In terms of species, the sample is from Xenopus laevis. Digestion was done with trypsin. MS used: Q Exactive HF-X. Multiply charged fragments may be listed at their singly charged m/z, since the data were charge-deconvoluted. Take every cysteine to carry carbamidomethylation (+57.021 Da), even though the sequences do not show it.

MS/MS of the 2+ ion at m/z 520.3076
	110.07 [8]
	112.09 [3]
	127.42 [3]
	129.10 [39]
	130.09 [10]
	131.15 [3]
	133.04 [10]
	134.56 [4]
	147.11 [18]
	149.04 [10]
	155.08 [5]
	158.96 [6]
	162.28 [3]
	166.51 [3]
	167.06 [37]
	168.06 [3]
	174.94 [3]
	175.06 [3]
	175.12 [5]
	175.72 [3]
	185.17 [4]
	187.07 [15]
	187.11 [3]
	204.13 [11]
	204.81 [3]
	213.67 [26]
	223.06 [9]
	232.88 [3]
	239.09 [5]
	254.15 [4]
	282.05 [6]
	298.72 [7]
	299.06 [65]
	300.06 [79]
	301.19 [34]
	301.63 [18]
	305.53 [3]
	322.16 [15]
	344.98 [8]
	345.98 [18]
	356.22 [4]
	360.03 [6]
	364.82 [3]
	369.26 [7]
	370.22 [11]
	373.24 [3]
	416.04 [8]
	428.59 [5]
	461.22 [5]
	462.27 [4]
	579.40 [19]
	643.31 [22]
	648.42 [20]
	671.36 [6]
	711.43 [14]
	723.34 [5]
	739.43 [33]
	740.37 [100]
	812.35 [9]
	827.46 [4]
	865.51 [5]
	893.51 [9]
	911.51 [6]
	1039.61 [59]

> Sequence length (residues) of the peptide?
Length: 9 residues.

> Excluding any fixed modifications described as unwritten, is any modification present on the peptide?
None to report.

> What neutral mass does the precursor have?
Mass (neutral) 1038.601 Da, computed as (m/z − 1.00728) × 2.

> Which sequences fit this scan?
LVRPLCPGK [99%]

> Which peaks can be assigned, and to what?
1039.61 precursor; 129.10 y1-18; 301.19 y3; 739.43 b6; 579.40 b5; 147.11 y1; 711.43 a6; 204.13 y2; 370.22 b6^2; 130.09 y1-17; 133.04 immonium C(cam); 893.51 b8; 369.26 b3; 671.36 y6; 865.51 a8; 461.22 y4; 827.46 y7; 185.17 a2; 187.11 y2-17; 112.09 immonium R-17